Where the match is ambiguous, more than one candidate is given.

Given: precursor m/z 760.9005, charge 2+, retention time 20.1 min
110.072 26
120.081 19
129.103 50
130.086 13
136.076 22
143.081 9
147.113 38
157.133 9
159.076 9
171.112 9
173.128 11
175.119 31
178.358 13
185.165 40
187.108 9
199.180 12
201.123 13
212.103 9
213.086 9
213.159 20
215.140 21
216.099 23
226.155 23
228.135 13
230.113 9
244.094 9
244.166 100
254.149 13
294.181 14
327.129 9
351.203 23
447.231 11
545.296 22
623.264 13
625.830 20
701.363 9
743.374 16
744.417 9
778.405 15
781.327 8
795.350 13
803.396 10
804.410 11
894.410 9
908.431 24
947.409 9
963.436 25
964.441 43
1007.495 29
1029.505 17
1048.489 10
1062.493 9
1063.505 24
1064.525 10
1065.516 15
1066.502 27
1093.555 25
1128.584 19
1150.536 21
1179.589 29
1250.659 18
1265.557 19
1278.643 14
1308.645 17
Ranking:
#1 LVSQESVEQGGIFK: good
Mass error: -1.2 ppm
Share of listed intensity explained: 21%
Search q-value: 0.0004
Protein match: serine-type D-Ala-D-Ala carboxypeptidase (VC_A0270, Q9KMQ0)
Protein positions: 362-375
Taxon: Vibrio cholerae
Precursor neutral mass: 1519.786 Da
Peak annotations:
120.08 → immonium F
129.10 → y1-H2O
130.09 → y1-NH3
147.11 → y1
185.17 → a2
213.16 → b2
294.18 → y2
778.41 → y7
1093.56 → y10
1308.65 → y12
Probably co-isolated: ASLPDC[Carbamidomethyl]HITALVPK/2 at m/z 761.40, with b2 159.08, y2 244.17, b7 781.33, b8 894.41, b10 1066.50, b11 1179.59, y11 1250.66, b12 1278.64

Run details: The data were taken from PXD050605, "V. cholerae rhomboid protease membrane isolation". Sample species: Vibrio cholerae O1 biovar El Tor str. N16961. Protease: trypsin. Instrument of acquisition: Orbitrap Fusion Lumos.